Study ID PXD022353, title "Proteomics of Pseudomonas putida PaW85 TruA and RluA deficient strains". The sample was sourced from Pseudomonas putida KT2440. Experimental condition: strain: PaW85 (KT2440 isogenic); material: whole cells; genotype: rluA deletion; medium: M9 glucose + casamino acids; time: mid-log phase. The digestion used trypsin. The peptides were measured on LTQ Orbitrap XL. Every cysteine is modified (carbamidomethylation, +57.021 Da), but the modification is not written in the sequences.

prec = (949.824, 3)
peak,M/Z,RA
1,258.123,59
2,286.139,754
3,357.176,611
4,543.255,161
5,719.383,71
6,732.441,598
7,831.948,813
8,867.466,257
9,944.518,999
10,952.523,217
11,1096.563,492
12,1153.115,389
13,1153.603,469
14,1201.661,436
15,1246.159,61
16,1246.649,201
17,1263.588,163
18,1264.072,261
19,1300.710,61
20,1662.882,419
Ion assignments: 944.518 is y8+, 831.948 is y16++, 286.139 is b3+, 357.176 is b4+, 732.441 is y6+, 1096.563 is y21++, 1201.661 is y11+, 1662.882 is y16+, 1153.115 is y22++, 867.466 is y17++, 952.523 is y19++, 543.255 is b5+, 719.383 is y13++, 1246.159 is y23++, 1300.710 is y12+, 258.123 is internal-AW
Peptide: DAVAWLCQGLAPGAHVSAVPDYPALLR, probability 0.90
Modifications: only the fixed ones
Share of listed intensity explained: 85%
Cleavages seen: 12 of 26
From protein: Glycosyl transferase, group 2 family protein (PP_1792, Q88LY4)
Observed mass: 2846.450 Da
Order not shown by the fragments: D1-V3, C7-Q8, G9-L10, P12-A14, S17-V19, P20-D21, Y22-R27